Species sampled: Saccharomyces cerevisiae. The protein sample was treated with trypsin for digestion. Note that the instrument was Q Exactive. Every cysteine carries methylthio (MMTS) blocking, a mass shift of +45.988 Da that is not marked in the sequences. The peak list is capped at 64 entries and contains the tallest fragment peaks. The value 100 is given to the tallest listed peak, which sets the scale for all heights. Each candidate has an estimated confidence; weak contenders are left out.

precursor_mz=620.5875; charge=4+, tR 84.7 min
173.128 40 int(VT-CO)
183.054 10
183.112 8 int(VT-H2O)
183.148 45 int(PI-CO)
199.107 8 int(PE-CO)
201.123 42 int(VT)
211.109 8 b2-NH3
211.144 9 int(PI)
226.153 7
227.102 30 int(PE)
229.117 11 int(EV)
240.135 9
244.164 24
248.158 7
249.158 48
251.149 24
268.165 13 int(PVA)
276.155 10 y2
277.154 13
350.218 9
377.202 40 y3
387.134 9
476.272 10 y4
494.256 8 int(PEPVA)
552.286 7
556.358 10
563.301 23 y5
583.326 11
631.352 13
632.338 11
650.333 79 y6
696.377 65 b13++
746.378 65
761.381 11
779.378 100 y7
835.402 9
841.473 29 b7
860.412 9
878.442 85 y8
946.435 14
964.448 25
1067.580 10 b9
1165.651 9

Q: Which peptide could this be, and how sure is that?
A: LNKKEEVPEPVAGPIVESSVTEK
Confidence: 0.99

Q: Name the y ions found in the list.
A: y2, y3, y4, y5, y6, y7 and y8.